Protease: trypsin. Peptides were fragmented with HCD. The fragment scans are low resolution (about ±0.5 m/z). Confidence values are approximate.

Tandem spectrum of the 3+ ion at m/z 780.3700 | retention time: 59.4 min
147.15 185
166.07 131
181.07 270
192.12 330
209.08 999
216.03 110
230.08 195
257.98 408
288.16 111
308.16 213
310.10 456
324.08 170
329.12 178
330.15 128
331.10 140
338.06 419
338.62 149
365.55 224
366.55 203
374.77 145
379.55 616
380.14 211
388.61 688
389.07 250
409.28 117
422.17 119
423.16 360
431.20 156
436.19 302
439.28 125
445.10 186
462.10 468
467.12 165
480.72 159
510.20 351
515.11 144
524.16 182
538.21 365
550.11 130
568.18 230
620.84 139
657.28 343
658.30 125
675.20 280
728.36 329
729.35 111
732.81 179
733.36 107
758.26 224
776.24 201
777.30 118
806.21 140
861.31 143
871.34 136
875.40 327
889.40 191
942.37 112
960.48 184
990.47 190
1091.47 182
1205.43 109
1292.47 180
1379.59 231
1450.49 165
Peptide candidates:
#1 AHVDDHTLASSNTDFAFSLYK [confident]
PTMs: none; Formula: C104H151N27O35; Monoisotopic mass: 2338.0866 Da; Mass error: +0.7 ppm; Share of listed intensity explained: 61%; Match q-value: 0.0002; Measured neutral mass: 2338.088 Da; Order not fixed by the main ion series: A1-H2, S18-L19
Peaks accounted for: y1 147.15; y2 310.10; y4 510.20; y5 657.28; y6 728.36; y7 875.40; y8 990.47; y9 1091.47; y10 1205.43; y11 1292.47; y12 1379.59; y13 1450.49; b2 209.08; b3 308.16; b5 538.21; b6++ 338.06; b7 776.24; b7++ 388.61; b8 889.40; b9 960.48; b9++ 480.72; b10++ 524.16; b11++ 568.18; b14++ 732.81; b15++ 806.21; b7-H2O 758.26; b8-H2O 871.34; b9-H2O 942.37; a2 181.07; y5++ or b6-H2O++ 329.12; y3 or b4 423.16; b6 or b13++ 675.20; y5 iso1 658.30; y6 iso1 729.35; b7 iso1 777.30